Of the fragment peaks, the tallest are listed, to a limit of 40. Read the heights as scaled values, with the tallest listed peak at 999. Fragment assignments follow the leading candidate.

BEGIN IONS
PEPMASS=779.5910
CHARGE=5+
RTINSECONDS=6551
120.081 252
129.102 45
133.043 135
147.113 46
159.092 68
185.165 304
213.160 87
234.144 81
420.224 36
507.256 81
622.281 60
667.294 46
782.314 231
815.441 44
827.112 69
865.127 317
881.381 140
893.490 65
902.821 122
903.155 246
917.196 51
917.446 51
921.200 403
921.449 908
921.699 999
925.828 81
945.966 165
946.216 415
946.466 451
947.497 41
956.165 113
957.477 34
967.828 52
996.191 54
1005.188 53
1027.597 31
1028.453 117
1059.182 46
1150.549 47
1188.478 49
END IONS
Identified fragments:
865.127 → b21^3+
185.165 → a2
120.081 → Imm-F
903.155 → b22^3+ isotope
782.314 → y6
881.381 → y7
133.043 → Imm-C(cam)
902.821 → b22^3+
1028.453 → y8
956.165 → b23^3+
213.160 → b2
507.256 → y4
234.144 → y2
827.112 → b20^3+
159.092 → Imm-W
622.281 → y5
1005.188 → b24^3+
1188.478 → y9
147.113 → y1
129.102 → y1-18
420.224 → y3
1027.597 → b9
Peptide candidates:
1) IVGYPIRIDNPRYERNVYLFNLC[Carbamidomethyl]FVC[Carbamidomethyl]DSWSK (prob. 90%)
PTMs: carbamidomethylation on C23 and carbamidomethylation on C26
Theoretical neutral mass: 3892.9182 Da
Error: +0.1 ppm
Matched intensity: 40%
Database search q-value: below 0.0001
Protein match: GATOR complex protein NPRL2-like (LOC113504071, A0A7E5WMI3)

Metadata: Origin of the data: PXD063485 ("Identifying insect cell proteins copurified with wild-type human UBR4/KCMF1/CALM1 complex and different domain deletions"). Organism: Trichoplusia ni. The sample: strain: High Five cells; material: purified recombinant human UBR4/KCMF1/CALM1 complex with copurified insect proteins; extract: HisTrap affinity and size-exclusion purification. The digest was prepared with trypsin. Spectra were recorded on Orbitrap Exploris 480 using HCD fragmentation.